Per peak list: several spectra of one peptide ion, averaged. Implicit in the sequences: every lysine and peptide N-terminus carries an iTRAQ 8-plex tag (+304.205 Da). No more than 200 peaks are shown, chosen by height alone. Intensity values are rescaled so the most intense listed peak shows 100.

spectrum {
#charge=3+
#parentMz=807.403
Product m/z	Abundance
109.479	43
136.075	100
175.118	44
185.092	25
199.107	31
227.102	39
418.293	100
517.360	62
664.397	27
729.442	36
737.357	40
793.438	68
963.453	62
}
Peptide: IVM(ox)ELYADTTPETAENFR (prob. 0.90)
PTMs: oxidation on M3; Chemical formula: C99[13C]7H166N25[15N]O36S; Cleavages seen: 7 of 17; Order not fixed by the main ion series: L5-T10, P11-E12, T13-F17
Fragment annotation:
136.08	immonium Y
175.12	y1
199.11	int TP
227.10	int PE
418.29	b1
517.36	b2
664.40	b3
729.44	b4-CH4SO
737.36	y6
793.44	b4
963.45	y8

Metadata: The origin of the sample is Arabidopsis thaliana. Precursors were fragmented using HCD.